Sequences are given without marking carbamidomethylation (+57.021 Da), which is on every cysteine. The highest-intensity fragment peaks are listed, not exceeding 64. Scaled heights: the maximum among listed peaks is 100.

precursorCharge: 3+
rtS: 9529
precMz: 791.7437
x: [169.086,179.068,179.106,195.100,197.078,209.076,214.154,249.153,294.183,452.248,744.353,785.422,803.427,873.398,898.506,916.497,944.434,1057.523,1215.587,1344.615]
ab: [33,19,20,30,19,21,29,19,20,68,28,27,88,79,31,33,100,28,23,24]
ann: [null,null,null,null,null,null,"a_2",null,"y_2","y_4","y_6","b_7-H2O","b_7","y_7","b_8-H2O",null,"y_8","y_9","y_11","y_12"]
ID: QIIYDGLLLEGTLAEYESAFK (secure, 99%)
PTMs: none | Molecular formula: C110H169N23O35 | Calculated mass: 2372.2151 Da | Error: -2.5 ppm | Intensity explained: 74% | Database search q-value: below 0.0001 | Stretches of unproven order: Q1-L7, G11-T12, Y16-E17, S18-A19, F20-K21

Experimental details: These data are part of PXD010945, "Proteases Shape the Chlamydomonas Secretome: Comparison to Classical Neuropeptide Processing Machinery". Sample from Chlamydomonas reinhardtii. Digestion enzyme: trypsin. The experiment used Orbitrap Fusion as its mass spectrometer.